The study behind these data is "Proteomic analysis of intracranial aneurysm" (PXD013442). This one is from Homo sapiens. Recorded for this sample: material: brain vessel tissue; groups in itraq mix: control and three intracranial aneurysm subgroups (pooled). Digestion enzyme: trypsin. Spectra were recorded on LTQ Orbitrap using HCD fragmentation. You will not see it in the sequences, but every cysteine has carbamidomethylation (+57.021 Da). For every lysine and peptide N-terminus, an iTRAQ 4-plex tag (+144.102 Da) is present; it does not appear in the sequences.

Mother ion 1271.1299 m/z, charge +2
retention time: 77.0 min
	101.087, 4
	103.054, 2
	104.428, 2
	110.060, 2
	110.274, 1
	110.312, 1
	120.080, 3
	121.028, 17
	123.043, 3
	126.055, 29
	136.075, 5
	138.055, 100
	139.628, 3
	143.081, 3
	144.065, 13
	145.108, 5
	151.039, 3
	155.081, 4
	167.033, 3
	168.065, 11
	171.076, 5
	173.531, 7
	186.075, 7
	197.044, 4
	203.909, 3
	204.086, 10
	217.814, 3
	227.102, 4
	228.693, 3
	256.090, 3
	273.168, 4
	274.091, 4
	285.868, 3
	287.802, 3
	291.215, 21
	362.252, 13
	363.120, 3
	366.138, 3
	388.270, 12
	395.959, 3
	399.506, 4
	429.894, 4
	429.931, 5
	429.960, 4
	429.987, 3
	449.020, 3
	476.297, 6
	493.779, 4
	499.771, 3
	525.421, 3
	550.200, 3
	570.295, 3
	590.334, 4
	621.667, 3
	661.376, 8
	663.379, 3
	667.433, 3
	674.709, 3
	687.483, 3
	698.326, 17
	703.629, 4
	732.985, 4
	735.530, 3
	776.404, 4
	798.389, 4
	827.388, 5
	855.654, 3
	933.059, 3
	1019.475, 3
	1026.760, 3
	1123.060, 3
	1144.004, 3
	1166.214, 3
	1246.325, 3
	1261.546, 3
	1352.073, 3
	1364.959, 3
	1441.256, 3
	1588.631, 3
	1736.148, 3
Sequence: QFYDQALQQAVVDDDANNAK
ID confidence: 90%
Modified residues: only the fixed ones
Chemical formula: C104[13C]6H169N29[15N]2O38
Precursor error: +2.6 ppm
Share of listed intensity explained: 18%
Bonds covered: 8 of 19
Protein: CD81 antigen (CD81, P60033)
Protein positions: 125-144
Species: Homo sapiens
Precursor neutral mass: 2540.245 Da
Residues whose order the peaks leave open: F2-D4, Q5-D14
Identified fragments:
120.080  imm F
136.075  imm Y
145.108  intact tag
273.168  b1
291.215  y1
362.252  y2
476.297  y3
590.334  y4
661.376  y5
698.326  b4
776.404  y6